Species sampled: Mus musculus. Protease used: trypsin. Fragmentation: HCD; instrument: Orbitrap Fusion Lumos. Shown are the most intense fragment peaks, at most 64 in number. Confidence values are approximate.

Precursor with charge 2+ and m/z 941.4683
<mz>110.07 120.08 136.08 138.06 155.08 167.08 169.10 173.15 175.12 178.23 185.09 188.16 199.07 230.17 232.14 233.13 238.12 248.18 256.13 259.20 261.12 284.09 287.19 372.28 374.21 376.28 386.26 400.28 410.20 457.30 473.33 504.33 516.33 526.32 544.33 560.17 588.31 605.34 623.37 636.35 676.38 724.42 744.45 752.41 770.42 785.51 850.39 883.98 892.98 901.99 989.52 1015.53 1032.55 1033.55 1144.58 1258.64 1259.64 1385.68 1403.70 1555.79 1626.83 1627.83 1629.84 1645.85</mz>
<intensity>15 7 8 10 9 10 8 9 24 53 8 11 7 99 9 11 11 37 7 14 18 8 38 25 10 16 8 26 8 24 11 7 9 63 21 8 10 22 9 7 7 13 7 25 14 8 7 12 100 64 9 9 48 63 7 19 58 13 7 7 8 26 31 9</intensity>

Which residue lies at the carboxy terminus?
Arginine (R)

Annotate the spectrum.
- immonium Y, 136.08
- y1+, 175.12
- intact tag, 230.17
- y2+, 232.14
- internal PGT-H2O, 238.12
- internal PGT, 256.13
- a1+, 259.20
- b1+, 287.19
- a2+, 372.28
- internal PYL, 374.21
- b2+, 400.28
- b3+, 457.30
- b4-H3PO4+, 526.32
- y5-NH3+, 588.31
- y5+, 605.34
- b5-H3PO4+, 623.37
- y6+, 676.38
- b6-H3PO4+, 752.41
- b6+, 850.39
- y10+, 1032.55
- y12+, 1258.64

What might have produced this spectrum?
[TMT6plex]-GLGS[Phospho]PEPGTTAPYLGR (secure)

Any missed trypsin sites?
It has none.

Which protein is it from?
Palmitoyltransferase ZDHHC5 (Zdhhc5, Q8VDZ4), residues 618 to 633.

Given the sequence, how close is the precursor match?
From the calculated m/z, 941.4691, an error of -0.8 ppm follows.

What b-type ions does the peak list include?
b1, b2, b3 and b6.